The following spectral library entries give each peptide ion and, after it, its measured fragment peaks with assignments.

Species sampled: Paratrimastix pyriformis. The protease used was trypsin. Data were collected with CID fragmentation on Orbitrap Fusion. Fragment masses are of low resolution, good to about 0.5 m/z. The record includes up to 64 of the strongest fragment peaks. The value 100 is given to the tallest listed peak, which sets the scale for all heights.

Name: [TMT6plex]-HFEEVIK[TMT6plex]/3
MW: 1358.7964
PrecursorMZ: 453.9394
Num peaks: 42
185.28 1
213.24 1
230.32 1
245.27 8 y2++
257.73 1
294.93 4 y3++
308.34 2
322.31 17 b3++
323.08 2
324.27 1
359.40 3
367.26 6 b1
372.75 3
375.59 6
376.35 61 y1
377.40 10 y1 13C
386.83 76 b4++
413.38 1
422.41 33
423.74 2
427.53 3
430.38 1
433.04 4
435.72 5
436.39 100 b5++
437.51 3
442.26 2
447.96 13 parent-H2O+++
478.91 4
488.37 3 y6-H2O++
489.39 71 y2
490.42 11 y2 13C
492.90 14 b6++
514.31 3 b2
588.39 10 y3
589.35 3 y3 13C
643.38 7 b3
717.47 6 y4
718.63 1 y4 13C
772.32 15 b4
773.47 4 b4 13C
871.74 16
Est. probability: 99%

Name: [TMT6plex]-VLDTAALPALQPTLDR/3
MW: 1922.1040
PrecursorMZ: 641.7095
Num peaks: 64
282.18 6
290.19 1 y2
320.73 2
356.17 4
365.29 4
376.23 3
400.87 22 b6++
410.35 13
411.28 2
443.75 2
456.53 4
457.47 36 y8++
458.67 2
497.15 4
505.33 4
506.01 100 y9++ or b8++
506.93 3
507.61 2
513.06 2
520.95 2
541.50 31 b9++
557.23 2 b3
562.50 10 y10++
570.33 8
571.43 4
597.67 18 y11++ or b10++
598.27 24
601.32 38 y5
602.43 17 y5 13C
605.89 1
612.54 10
620.54 28
621.59 3
624.07 2
630.41 4 a4
632.96 4
635.59 3
658.21 2
661.65 3
662.33 4
668.60 6
669.28 17
683.34 2
691.91 2
711.85 2
729.34 26 y6
730.36 12 y6 13C
731.49 2
800.45 44 b6
801.53 21 b6 13C
802.72 2
808.74 3
825.10 2
842.49 9 y7
843.61 2 y7 13C
867.01 5
884.13 1
912.76 2
913.60 54 b7 or y8
914.54 24
915.34 5
916.00 5
1010.61 41 y9 or b8
1011.68 33
Est. probability: 99%